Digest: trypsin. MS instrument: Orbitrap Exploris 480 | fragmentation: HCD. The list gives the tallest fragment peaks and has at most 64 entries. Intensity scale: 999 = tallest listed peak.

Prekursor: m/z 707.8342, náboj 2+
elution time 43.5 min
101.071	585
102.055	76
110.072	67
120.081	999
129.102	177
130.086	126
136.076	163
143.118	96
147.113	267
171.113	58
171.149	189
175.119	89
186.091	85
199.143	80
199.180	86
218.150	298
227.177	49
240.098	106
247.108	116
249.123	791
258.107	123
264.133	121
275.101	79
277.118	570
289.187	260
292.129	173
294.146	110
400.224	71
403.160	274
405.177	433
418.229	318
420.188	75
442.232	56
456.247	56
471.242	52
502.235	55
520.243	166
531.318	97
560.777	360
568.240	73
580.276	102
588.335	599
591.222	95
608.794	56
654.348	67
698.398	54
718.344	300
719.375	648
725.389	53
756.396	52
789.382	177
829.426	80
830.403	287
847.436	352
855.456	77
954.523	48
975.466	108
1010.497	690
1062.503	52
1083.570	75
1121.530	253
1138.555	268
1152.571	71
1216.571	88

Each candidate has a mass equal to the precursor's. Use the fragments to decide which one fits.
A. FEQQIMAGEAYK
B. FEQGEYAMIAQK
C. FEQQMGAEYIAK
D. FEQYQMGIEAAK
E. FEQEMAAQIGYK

D, sequence FEQYQMGIEAAK. Matches among the b and y ions: 5 for A, 5 for B, 6 for C, 13 for D and 5 for E.

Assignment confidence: 99%
Interpreted peaks: y1 (147.113) | y2 (218.150) | y3 (289.187) | y4 (418.229) | y5 (531.318) | y6 (588.335) | y7 (719.375) | y8 (847.436) | y9 (1010.497) | y10 (1138.555) | b2 (277.118) | b3 (405.177) | b4 (568.240) | y1-18 (129.102) | y1-17 (130.086) | y8-18 (829.426) | y8-17 (830.403) | y10-17 (1121.530) | y10-18^2+ (560.777) | a2 (249.123) | internal-GI-28 (143.118) | internal-GI (171.113) | internal-EQ-18 (240.098) | internal-EQ (258.107) | internal-QY-28 (264.133) | internal-QY (292.129) | internal-QYQ (420.188) | Imm-Q (101.071) | Imm-E (102.055) | Imm-F (120.081) | Imm-Y (136.076)